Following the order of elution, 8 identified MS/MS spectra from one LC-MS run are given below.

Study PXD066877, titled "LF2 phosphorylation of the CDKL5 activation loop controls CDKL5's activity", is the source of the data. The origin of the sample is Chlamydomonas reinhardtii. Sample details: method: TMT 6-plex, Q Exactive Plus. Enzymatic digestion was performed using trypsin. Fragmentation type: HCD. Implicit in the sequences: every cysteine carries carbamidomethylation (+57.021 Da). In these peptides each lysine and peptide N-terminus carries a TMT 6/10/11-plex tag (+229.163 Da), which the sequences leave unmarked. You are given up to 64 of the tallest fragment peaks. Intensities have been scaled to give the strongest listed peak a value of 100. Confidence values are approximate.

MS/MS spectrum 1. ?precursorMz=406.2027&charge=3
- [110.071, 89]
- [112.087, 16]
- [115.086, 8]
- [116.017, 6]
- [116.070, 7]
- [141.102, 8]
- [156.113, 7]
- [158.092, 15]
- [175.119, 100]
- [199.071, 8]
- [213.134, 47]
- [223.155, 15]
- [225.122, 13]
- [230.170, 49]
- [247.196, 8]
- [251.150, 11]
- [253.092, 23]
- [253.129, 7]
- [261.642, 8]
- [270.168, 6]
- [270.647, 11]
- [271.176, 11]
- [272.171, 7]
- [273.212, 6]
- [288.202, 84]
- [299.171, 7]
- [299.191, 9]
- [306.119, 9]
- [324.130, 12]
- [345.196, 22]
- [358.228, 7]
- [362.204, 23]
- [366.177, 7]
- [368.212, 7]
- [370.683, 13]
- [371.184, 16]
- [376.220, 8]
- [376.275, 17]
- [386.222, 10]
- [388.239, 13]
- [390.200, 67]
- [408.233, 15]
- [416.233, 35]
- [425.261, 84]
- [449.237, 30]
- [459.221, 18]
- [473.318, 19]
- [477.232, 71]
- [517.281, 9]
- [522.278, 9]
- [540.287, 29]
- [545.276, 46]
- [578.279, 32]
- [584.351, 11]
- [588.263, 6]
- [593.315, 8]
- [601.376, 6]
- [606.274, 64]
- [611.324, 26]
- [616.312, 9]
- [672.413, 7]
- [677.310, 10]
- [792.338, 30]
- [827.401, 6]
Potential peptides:
1. CSEADHIR | 0.99
Error: -0.5 ppm
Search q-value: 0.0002
What each peak is: 175.119 [y1] | 110.071 [immonium H] | 425.261 [y3] | 288.202 [y2] | 477.232 [b2] | 390.200 [b1] | 606.274 [b3] | 230.170 [whole tag] | 213.134 [y3(2+)] | 578.279 [a3] | 792.338 [b5] | 449.237 [a2] | 540.287 [y4] | 611.324 [y5] | 253.092 [internal DH] | 362.204 [a1] | 459.221 [b2-H2O] | 112.087 [immonium R-NH3] | 158.092 [y1-NH3] | 408.233 [y3-NH3] | 223.155 [internal HI-CO] | 370.683 [y6(2+)] | 324.130 [internal ADH] | 251.150 [internal HI] | 271.176 [y2-NH3] | 270.647 [y4(2+)] | 677.310 [b4] | 522.278 [y4-H2O] | 593.315 [y5-H2O] | 261.642 [y4-H2O(2+)] | 366.177 [internal DHI] | 827.401 [y7] | 588.263 [b3-H2O]

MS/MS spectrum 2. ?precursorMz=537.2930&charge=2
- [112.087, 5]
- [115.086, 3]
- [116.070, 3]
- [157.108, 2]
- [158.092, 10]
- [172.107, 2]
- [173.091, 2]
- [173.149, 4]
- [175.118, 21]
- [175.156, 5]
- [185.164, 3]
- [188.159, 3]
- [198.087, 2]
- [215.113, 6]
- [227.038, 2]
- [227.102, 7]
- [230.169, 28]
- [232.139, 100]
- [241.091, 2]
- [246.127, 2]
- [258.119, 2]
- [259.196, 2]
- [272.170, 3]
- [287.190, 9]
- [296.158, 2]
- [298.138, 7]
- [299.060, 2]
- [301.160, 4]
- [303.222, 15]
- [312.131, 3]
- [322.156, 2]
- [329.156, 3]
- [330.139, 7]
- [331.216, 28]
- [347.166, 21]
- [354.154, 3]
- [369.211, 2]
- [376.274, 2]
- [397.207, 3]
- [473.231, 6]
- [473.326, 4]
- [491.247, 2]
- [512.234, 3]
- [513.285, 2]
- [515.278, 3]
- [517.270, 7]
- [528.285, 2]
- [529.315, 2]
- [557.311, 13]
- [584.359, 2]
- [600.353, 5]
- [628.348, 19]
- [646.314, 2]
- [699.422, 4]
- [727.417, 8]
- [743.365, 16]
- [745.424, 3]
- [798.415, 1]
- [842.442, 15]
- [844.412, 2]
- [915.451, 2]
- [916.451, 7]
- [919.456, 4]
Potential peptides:
1. TPEAVDGR | 0.99
Error: -0.1 ppm
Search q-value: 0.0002
What each peak is: 232.139 [y2] | 230.169 [whole tag] | 331.216 [b1] | 347.166 [y3] | 175.118 [y1] | 628.348 [b4] | 743.365 [y7] | 842.442 [b6] | 303.222 [a1] | 557.311 [b3] | 158.092 [y1-NH3] | 727.417 [b5] | 330.139 [y3-NH3] | 298.138 [internal PEA] | 227.102 [internal PE] | 517.270 [y5] | 215.113 [y2-NH3] | 112.087 [immonium R-NH3] | 600.353 [a4] | 699.422 [a5] | 329.156 [y3-H2O] | 512.234 [internal PEAVD] | 397.207 [internal PEAV] | 529.315 [a3] | 528.285 [precursor-H2O(2+)] | 157.108 [y1-H2O] | 646.314 [y6]

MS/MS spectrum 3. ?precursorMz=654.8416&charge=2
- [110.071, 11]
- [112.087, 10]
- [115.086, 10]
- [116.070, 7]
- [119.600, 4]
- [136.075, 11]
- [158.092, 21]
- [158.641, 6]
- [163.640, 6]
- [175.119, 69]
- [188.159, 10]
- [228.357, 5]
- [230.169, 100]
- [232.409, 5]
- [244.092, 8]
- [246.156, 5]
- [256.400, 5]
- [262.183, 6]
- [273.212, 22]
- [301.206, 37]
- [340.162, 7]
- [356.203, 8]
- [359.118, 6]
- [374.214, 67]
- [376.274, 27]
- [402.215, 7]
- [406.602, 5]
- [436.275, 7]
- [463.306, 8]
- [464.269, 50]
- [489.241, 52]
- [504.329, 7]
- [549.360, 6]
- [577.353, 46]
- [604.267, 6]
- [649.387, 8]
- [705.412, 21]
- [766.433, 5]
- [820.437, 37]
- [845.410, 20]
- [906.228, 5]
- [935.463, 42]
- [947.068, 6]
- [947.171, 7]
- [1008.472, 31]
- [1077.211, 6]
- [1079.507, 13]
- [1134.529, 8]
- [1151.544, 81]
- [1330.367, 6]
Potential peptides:
1. AYLQDDQAR | 0.99
Error: +1.1 ppm
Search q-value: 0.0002
What each peak is: 230.169 [whole tag] | 175.119 [y1] | 374.214 [y3] | 489.241 [y4] | 464.269 [b2] | 577.353 [b3] | 935.463 [b6] | 301.206 [b1] | 820.437 [b5] | 1008.472 [y8] | 273.212 [a1] | 158.092 [y1-NH3] | 705.412 [b4] | 845.410 [y7] | 136.075 [immonium Y] | 112.087 [immonium R-NH3] | 244.092 [internal QD] | 356.203 [y3-H2O] | 436.275 [a2] | 549.360 [a3] | 604.267 [y5] | 359.118 [internal QDD] | 246.156 [y2]

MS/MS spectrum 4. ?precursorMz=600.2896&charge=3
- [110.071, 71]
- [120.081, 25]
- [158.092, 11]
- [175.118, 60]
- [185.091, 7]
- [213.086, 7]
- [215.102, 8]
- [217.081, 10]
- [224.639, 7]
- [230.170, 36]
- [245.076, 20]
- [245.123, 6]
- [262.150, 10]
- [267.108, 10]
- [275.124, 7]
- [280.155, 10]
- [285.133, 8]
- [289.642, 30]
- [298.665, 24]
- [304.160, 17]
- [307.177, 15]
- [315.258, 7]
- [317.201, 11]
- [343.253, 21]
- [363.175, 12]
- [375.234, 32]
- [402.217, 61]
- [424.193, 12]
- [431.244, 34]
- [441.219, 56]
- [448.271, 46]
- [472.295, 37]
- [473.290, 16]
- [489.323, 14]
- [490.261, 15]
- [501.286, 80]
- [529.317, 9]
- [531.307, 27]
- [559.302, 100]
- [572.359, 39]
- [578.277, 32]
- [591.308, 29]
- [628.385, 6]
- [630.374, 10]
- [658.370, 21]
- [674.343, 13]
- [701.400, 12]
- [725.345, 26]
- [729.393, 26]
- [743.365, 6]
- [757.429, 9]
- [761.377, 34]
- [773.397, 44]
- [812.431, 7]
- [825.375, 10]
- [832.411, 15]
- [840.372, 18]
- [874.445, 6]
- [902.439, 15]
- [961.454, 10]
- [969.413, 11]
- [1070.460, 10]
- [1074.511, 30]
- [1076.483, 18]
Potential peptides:
1. LEQETEDFHHER | 0.99
Error: -0.8 ppm
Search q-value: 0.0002
What each peak is: 110.071 [immonium H] | 175.118 [y1] | 441.219 [y3] | 572.359 [a3] | 472.295 [b2] | 230.170 [whole tag] | 578.277 [y4] | 289.642 [y4(2+)] | 1074.511 [b7] | 729.393 [b4] | 725.345 [y5] | 120.081 [immonium F] | 343.253 [b1] | 840.372 [y6] | 304.160 [y2] | 701.400 [a4] | 424.193 [y3-NH3] | 363.175 [y5(2+)] | 969.413 [y7] | 158.092 [y1-NH3] | 1070.460 [y8] | 315.258 [a1] | 812.431 [b5-H2O]
Likely interfering peptide: SNQVDEASM[Oxidation]TDLSR, 3+, precursor 599.95. Ions: 262.150 [y2] | 375.234 [y3] | 431.244 [b2] | 490.261 [y4] | 559.302 [b3] | 591.308 [y5] | 658.370 [b4] | 773.397 [b5] | 825.375 [y7] | 902.439 [b6]

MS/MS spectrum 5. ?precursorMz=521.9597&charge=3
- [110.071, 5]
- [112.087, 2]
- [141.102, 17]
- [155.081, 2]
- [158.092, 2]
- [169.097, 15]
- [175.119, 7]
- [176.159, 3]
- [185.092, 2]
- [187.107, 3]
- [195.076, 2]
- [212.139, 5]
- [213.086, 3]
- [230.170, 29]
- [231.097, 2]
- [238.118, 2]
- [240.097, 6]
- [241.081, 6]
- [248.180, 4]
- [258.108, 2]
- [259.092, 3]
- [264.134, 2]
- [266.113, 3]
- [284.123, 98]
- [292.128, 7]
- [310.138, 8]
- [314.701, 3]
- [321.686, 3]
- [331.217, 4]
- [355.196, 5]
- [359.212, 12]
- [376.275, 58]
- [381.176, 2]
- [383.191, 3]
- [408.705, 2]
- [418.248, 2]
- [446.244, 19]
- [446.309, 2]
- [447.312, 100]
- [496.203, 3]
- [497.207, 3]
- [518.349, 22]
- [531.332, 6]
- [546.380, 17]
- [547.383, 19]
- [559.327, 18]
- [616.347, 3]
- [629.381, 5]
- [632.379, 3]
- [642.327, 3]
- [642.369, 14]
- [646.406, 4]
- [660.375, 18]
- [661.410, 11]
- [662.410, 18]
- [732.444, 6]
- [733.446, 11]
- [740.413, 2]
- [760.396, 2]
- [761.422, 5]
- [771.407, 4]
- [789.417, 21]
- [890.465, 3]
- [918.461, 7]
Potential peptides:
1. ESLTEEQAAK | 0.99
Error: +1.0 ppm
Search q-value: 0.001
What each peak is: 447.312 [y2] | 376.275 [y1] | 230.170 [whole tag] | 518.349 [y3] | 789.417 [b5] | 446.244 [b2] | 559.327 [b3] | 660.375 [b4] | 642.369 [b4-H2O] | 359.212 [b1] | 918.461 [b6] | 240.097 [internal EQ-H2O] | 241.081 [internal EE-H2O] | 531.332 [a3] | 629.381 [y4-NH3] | 761.422 [a5] | 331.217 [a1] | 771.407 [b5-H2O] | 646.406 [y4] | 213.086 [internal TE-H2O] | 259.092 [internal EE] | 632.379 [a4] | 890.465 [a6] | 231.097 [internal TE] | 258.108 [internal EQ] | 418.248 [a2]

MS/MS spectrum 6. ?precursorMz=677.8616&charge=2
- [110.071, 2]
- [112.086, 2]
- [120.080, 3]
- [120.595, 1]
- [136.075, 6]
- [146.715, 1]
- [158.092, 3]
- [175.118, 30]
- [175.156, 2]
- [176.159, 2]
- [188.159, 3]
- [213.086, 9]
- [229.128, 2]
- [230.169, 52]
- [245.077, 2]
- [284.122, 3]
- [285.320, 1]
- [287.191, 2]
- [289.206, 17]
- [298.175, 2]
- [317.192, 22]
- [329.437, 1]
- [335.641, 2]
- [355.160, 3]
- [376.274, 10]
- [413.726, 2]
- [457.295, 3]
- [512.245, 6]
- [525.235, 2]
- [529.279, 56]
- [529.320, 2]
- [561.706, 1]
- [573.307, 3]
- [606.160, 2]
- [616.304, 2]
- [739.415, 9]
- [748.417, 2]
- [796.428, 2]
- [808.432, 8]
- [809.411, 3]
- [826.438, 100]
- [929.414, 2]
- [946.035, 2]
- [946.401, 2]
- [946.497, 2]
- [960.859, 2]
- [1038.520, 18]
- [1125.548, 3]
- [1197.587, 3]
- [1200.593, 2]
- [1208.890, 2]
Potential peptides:
1. SPDPLSPDAAR | 0.98
Error: -0.4 ppm
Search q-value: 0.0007
What each peak is: 826.438 [b6] | 529.279 [b3] | 230.169 [whole tag] | 175.118 [y1] | 317.192 [y3] | 1038.520 [b8] | 289.206 [a1] | 739.415 [b5] | 213.086 [internal PD] | 808.432 [b6-H2O] | 512.245 [y5-NH3] | 809.411 [y8-NH3] | 158.092 [y1-NH3] | 355.160 [internal PDAA] | 284.122 [internal PDA] | 298.175 [internal PLS] | 616.304 [y6] | 112.086 [immonium R-NH3] | 413.726 [y8(2+)] | 229.128 [y2-NH3]

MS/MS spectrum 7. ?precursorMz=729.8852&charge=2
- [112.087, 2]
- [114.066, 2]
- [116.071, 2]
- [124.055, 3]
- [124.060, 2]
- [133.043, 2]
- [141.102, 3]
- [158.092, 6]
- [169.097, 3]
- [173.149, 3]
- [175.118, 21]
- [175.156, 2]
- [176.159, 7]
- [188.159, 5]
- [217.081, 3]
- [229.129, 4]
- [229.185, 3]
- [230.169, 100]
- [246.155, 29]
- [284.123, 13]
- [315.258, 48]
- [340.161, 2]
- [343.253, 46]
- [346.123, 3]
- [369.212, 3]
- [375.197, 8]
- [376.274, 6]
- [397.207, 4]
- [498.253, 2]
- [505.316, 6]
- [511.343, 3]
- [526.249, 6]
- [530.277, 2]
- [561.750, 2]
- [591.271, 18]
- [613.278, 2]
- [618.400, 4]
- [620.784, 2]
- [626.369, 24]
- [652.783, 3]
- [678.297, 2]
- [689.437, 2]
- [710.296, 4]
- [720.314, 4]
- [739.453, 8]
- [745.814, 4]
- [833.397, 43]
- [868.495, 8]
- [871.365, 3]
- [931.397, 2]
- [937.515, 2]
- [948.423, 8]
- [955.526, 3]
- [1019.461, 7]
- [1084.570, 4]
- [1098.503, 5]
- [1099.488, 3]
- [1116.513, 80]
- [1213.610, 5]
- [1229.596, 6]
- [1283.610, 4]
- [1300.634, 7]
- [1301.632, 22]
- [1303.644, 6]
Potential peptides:
1. LPADLESEEAR | 0.99
Error: -0.4 ppm
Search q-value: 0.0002
What each peak is: 230.169 [whole tag] | 1116.513 [y10] | 315.258 [a1] | 343.253 [b1] | 833.397 [y7] | 246.155 [y2] | 626.369 [b4] | 175.118 [y1] | 591.271 [y5] | 284.123 [internal PAD] | 375.197 [y3] | 739.453 [b5] | 868.495 [b6] | 948.423 [y8] | 1019.461 [y9] | 526.249 [internal PADLE] | 158.092 [y1-NH3] | 1098.503 [y10-H2O] | 1213.610 [b9] | 229.129 [y2-NH3] | 1084.570 [b8] | 397.207 [internal PADL] | 720.314 [y6] | 1099.488 [y10-NH3] | 955.526 [b7] | 217.081 [internal ES] | 169.097 [internal PA] | 141.102 [internal PA-CO] | 511.343 [b3] | 346.123 [internal ESE] | 937.515 [b7-H2O] | 112.087 [immonium R-NH3] | 931.397 [y8-NH3] | 613.278 [internal PADLES]

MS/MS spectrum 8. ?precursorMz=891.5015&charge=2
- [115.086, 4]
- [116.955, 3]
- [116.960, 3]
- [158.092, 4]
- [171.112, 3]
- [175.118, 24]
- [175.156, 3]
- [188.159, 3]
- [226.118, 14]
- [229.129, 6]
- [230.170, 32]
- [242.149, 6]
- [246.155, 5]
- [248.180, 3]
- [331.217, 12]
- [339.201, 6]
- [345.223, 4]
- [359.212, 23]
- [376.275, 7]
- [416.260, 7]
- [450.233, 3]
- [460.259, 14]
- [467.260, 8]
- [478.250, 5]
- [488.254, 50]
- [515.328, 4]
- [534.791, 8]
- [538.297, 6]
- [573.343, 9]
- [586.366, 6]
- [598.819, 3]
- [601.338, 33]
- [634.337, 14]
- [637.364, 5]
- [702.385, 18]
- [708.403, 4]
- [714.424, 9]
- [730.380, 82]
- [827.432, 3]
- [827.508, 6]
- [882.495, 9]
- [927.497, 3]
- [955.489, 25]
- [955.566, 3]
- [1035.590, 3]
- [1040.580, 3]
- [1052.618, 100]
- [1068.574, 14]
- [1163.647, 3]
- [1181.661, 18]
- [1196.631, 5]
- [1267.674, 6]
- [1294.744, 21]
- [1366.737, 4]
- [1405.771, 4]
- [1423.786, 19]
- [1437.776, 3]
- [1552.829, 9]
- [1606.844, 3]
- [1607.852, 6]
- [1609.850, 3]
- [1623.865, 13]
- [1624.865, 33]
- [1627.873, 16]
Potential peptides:
1. EELEPQIQAVAVAR | 0.99
Error: -0.1 ppm
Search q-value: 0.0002
What each peak is: 1052.618 [y10] | 730.380 [b4] | 488.254 [b2] | 601.338 [b3] | 230.170 [whole tag] | 955.489 [b6] | 175.118 [y1] | 359.212 [b1] | 1294.744 [y12] | 1423.786 [y13] | 1181.661 [y11] | 702.385 [a4] | 226.118 [internal PQ] | 1068.574 [b7] | 460.259 [a2] | 331.217 [a1] | 573.343 [a3] | 882.495 [precursor-H2O(2+)] | 714.424 [y7] | 467.260 [internal PQIQ] | 416.260 [y4] | 586.366 [y6] | 827.508 [y8] | 339.201 [internal PQI] | 242.149 [internal QI] | 1267.674 [b9] | 538.297 [internal PQIQA] | 229.129 [y2-NH3] | 1196.631 [b8] | 637.364 [internal PQIQAV] | 246.155 [y2] | 158.092 [y1-NH3] | 1366.737 [b10] | 515.328 [y5] | 1405.771 [y13-H2O] | 345.223 [y3] | 1163.647 [y11-H2O] | 1437.776 [b11] | 171.112 [internal AV] | 927.497 [a6] | 827.432 [b5] | 955.566 [y9] | 1035.590 [y10-NH3] | 1040.580 [a7]